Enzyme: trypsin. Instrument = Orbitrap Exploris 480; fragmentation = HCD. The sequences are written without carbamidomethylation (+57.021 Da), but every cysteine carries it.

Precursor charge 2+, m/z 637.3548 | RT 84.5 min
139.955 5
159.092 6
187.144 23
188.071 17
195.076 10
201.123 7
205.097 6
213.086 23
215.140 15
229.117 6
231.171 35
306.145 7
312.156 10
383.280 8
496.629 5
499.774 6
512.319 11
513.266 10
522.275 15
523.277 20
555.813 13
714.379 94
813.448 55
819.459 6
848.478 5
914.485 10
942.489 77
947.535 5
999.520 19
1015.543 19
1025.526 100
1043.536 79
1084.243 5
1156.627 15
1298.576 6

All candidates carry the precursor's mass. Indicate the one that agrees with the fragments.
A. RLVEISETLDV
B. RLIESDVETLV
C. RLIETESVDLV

Answer B: RLIESDVETLV. Matching the b and y ions to the spectrum gives 1 for A, 9 for B and 6 for C.

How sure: very high
Annotation: int. TL-CO (187.144), int. VE-CO (201.123), int. TL (215.140), int. VE (229.117), y2 (231.171), b3 (383.280), b4 (512.319), b9-H2O++ (513.266), b9++ (522.275), b6 (714.379), b7 (813.448), b8 (942.489), a9 (1015.543), b9-H2O (1025.526), b9 (1043.536), b10 (1156.627)